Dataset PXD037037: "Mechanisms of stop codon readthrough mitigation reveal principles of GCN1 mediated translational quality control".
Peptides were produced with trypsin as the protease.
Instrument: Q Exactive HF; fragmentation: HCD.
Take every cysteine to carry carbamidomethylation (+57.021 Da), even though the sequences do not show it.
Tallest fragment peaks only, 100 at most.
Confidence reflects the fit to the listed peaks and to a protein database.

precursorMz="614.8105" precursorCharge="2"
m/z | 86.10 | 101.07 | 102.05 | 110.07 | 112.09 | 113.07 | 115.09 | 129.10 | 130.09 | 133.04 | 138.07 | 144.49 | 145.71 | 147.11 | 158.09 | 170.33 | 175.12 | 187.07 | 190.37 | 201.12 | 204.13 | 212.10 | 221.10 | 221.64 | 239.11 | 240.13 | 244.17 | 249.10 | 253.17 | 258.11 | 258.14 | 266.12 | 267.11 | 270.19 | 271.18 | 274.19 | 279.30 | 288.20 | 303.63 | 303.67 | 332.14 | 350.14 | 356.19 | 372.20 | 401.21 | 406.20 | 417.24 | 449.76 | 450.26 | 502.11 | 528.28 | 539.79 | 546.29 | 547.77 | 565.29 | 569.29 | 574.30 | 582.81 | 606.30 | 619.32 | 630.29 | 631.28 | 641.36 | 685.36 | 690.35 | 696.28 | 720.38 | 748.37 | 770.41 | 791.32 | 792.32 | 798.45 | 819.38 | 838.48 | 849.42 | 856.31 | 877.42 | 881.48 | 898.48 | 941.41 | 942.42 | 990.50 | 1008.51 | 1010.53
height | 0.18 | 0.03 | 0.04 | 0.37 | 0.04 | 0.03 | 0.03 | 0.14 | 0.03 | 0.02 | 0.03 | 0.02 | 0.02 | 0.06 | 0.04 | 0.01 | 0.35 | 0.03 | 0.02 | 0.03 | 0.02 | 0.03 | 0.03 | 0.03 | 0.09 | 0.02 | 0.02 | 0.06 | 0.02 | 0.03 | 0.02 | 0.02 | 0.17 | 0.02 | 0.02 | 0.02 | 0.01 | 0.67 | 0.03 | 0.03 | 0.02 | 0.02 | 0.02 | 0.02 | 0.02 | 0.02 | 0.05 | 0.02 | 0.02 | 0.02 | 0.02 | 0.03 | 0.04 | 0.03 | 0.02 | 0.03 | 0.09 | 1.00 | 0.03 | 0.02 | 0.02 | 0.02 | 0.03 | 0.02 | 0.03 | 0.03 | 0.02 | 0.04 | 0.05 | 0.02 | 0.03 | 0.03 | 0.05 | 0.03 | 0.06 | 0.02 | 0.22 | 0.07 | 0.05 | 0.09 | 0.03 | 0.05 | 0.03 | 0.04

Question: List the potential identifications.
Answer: HEM(+15.99)LREELR
Estimated confidence: confident, 98%

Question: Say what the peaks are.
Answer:
86.10,L/I immonium
102.05,E immonium
110.07,H immonium
112.09,R-NH3 immonium
158.09,y1-NH3
175.12,y1
239.11,a2
249.10,b2-H2O
267.11,b2
271.18,y2-NH3
288.20,y2
417.24,y3
528.28,y4-H2O
546.29,y4
582.81,precursor-CH4SO²⁺
606.30,precursor-NH3²⁺
685.36,y5-NH3
748.37,b6-CH4SO
798.45,y6-NH3
877.42,b7-CH4SO
941.41,b7
990.50,b8-CH4SO